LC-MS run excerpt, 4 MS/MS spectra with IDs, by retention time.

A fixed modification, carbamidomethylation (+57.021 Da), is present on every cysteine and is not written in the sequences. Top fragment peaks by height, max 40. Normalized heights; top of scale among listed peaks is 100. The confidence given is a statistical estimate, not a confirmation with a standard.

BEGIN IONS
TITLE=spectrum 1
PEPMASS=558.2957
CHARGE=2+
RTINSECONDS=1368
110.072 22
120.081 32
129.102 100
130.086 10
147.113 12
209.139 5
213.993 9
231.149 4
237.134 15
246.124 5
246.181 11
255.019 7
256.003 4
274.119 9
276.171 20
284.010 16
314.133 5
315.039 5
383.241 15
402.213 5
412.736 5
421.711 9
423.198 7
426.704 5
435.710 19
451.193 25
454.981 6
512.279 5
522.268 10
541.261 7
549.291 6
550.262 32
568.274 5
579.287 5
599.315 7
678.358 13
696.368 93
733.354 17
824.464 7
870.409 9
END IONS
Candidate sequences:
#1 GSFKPSEHVK (prob. 0.99)
Monoisotopic mass: 1114.5771 Da
Explained intensity: 84%
Protein's organism: Homo sapiens
Annotation: 147.113 y1+ | 246.181 y2+ | 383.241 y3+ | 512.279 y4+ | 599.315 y5+ | 696.368 y6+ | 824.464 y7+ | 412.736 y7++ | 733.354 b7+ | 870.409 b8+ | 435.710 b8++ | 129.102 y1-H2O+ | 130.086 y1-NH3+ | 678.358 y6-H2O+ | 274.119 b3-H2O+ | 402.213 b4-H2O+ | 426.704 b8-H2O++ | 549.291 precursor-H2O++ | 209.139 int(HV-CO) | 237.134 int(HV) | 276.171 int(FK) | 314.133 int(PSE) | 451.193 int(PSEH) | 550.262 int(PSEHV) | 110.072 immonium H | 120.081 immonium F

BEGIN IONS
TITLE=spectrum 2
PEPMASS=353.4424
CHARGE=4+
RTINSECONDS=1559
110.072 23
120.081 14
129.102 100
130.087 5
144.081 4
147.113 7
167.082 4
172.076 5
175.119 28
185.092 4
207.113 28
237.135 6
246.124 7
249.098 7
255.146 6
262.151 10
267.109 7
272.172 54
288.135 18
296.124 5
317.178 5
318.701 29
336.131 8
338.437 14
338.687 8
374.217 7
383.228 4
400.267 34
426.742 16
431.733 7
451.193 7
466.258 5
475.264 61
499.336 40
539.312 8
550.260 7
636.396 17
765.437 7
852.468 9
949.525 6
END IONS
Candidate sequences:
#1 [Acetyl]-GSFKPSEHVKPR (prob. 0.99)
Monoisotopic mass: 1409.7415 Da
Explained intensity: 64%
Protein's organism: Homo sapiens
Annotation: 175.119 y1+ | 272.172 y2+ | 400.267 y3+ | 499.336 y4+ | 636.396 y5+ | 318.701 y5++ | 765.437 y6+ | 852.468 y7+ | 426.742 y7++ | 949.525 y8+ | 475.264 y8++ | 317.178 y8+++ | 539.312 y9++ | 255.146 y2-NH3+ | 374.217 y6-H2O++ | 466.258 y8-H2O++ | 167.082 int(PS-H2O) | 185.092 int(PS) | 237.135 int(HV) | 249.098 int(EH-H2O) | 267.109 int(EH) | 451.193 int(PSEH) | 550.260 int(PSEHV) | 110.072 immonium H | 120.081 immonium F

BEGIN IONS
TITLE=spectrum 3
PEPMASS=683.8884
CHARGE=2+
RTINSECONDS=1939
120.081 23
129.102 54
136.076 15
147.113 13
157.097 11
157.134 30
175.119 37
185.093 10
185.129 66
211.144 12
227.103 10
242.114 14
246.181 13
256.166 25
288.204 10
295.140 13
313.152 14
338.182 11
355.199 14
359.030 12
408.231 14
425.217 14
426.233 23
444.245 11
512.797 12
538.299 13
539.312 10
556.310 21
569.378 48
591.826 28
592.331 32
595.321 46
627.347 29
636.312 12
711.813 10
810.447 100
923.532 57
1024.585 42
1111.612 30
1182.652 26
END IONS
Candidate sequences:
#1 IAASTLKSGISYR (prob. 0.99)
Monoisotopic mass: 1365.7616 Da
Explained intensity: 68%
Protein's organism: Homo sapiens
Annotation: 175.119 y1+ | 338.182 y2+ | 425.217 y3+ | 538.299 y4+ | 595.321 y5+ | 810.447 y7+ | 923.532 y8+ | 1024.585 y9+ | 512.797 y9++ | 1111.612 y10+ | 556.310 y10++ | 1182.652 y11+ | 591.826 y11++ | 627.347 y12++ | 185.129 b2+ | 256.166 b3+ | 444.245 b5+ | 426.233 b5-H2O+ | 157.134 a2+ | 136.076 immonium Y | 592.331 y11++ 13C

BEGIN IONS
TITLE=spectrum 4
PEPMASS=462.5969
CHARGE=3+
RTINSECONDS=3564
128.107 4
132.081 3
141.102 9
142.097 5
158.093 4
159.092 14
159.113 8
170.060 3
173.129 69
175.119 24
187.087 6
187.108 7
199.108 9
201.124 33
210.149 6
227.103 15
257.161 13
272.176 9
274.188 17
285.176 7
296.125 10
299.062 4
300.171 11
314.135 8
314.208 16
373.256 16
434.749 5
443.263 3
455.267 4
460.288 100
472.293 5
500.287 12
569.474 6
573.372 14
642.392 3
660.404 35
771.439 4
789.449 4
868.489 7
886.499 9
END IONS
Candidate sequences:
#1 TVLWPESISVVR (prob. 0.99)
Monoisotopic mass: 1384.7715 Da
Explained intensity: 90%
Protein's organism: Homo sapiens
Annotation: 175.119 y1+ | 274.188 y2+ | 373.256 y3+ | 460.288 y4+ | 573.372 y5+ | 660.404 y6+ | 789.449 y7+ | 886.499 y8+ | 201.124 b2+ | 314.208 b3+ | 500.287 b4+ | 158.093 y1-NH3+ | 257.161 y2-NH3+ | 443.263 y4-NH3+ | 642.392 y6-H2O+ | 771.439 y7-H2O+ | 868.489 y8-H2O+ | 434.749 y8-H2O++ | 173.129 a2+ | 472.293 a4+ | 159.113 int(SV-CO) | 187.108 int(SV) | 199.108 int(PE-CO) | 227.103 int(PE) | 272.176 int(LW-CO) | 296.125 int(PES-H2O) | 300.171 int(LW) | 314.135 int(PES) | 159.092 immonium W

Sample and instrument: Organism of origin: Homo sapiens. Peptides were produced with trypsin as the protease. The spectra were recorded with HCD fragmentation.